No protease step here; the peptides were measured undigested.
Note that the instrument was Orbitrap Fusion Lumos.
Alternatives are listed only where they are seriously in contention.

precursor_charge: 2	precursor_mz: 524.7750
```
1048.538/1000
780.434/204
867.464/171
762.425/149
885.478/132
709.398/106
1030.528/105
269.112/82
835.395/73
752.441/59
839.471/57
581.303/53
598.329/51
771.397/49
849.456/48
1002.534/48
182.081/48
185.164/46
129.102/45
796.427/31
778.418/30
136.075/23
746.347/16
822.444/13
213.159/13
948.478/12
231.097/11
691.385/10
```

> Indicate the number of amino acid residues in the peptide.
The peptide is 9 residues long.

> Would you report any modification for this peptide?
Yes: cyclisation to pyroglutamate on the N-terminus.

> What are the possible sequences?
{"(-17.03)-QLRAEKASY": "near certain"}

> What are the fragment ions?
p 1048.54; b7 780.43; b8 867.46; b7-H2O 762.43; b6 709.40; y2 269.11; a7 752.44; a8 839.47; b5 581.30; b8-H2O 849.46; y1 182.08; imm Y 136.08; b6-H2O 691.39